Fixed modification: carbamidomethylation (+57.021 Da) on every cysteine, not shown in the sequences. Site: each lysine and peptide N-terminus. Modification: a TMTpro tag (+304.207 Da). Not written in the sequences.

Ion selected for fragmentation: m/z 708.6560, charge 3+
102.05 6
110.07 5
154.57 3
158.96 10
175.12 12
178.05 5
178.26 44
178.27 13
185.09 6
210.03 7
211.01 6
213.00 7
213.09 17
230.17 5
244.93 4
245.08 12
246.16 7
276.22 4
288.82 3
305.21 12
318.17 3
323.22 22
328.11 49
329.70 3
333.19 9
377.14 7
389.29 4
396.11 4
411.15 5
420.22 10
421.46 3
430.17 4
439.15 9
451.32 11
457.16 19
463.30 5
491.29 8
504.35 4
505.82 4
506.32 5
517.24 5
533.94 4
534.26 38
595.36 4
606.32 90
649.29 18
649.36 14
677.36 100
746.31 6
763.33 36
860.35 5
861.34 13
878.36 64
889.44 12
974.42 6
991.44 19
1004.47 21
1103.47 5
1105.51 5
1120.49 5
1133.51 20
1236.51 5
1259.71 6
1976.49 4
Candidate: WDAPDDELDNDNSSAR
How sure: 0.99
Also possible: none close
Modified residues: only the fixed ones | Formula: C81[13C]7H131N23[15N]2O36 | Precursor mass error: +4.6 ppm | Matched intensity: 74% | Protein match: Spectrin beta chain, erythrocytic (Sptb, P15508) | Residues: 23-38 | Neutral mass: 2122.946 Da | Stretches of unproven order: P4-D5
Peak annotations: 102.05 is immonium E; 175.12 is y1; 185.09 is int PD-CO; 213.09 is int PD; 245.08 is int DE; 246.16 is y2; 305.21 is whole tag; 328.11 is int PDD; 333.19 is y3; 420.22 is y4; 457.16 is int PDDE; 463.30 is a1; 491.29 is b1; 517.24 is y5-NH3; 534.26 is y5; 606.32 is b2; 649.29 is y6; 649.36 is a3; 677.36 is b3; 746.31 is y7-NH3; 763.33 is y7; 860.35 is y8-H2O; 861.34 is y8-NH3; 878.36 is y8; 889.44 is b5; 974.42 is y9-NH3; 991.44 is y9; 1004.47 is b6; 1103.47 is y10-NH3; 1120.49 is y10; 1133.51 is b7

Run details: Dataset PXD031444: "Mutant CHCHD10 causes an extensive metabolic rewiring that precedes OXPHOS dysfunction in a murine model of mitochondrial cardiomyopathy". Source species: Mus musculus. Sample details: material: heart. The digest was prepared with trypsin. Instrument: Orbitrap Fusion Lumos; fragmentation: HCD.